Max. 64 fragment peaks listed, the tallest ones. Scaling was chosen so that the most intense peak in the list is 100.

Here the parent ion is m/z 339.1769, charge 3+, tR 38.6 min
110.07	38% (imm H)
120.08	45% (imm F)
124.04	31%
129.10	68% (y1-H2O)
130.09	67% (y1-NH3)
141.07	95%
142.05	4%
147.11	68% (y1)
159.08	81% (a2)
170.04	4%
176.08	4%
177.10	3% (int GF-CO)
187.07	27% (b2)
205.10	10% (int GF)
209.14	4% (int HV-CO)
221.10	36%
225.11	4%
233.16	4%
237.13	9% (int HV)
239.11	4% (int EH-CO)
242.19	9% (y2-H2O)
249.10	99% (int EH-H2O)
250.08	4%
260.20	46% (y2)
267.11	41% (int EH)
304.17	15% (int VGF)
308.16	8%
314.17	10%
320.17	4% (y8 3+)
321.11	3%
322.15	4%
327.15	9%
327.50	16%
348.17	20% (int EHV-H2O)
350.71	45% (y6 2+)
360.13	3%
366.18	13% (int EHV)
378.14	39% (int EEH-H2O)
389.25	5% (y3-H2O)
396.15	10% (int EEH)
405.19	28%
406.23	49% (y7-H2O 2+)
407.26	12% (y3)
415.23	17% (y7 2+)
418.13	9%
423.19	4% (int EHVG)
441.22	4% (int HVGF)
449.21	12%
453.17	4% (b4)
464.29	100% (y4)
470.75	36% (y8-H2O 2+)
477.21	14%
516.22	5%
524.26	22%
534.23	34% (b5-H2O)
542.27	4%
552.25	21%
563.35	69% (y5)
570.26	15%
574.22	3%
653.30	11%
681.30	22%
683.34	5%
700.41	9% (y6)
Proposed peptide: GEEHVGFLK
Est. probability: 0.99
Molecular formula: C46H70N12O14
Calculated monoisotopic mass: 1014.5134 Da
Explained intensity: 73%
Neutral mass: 1014.509 Da
Order not fixed by the main ion series: none

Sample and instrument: Taxonomy: Homo sapiens. Note that fragmentation was by HCD.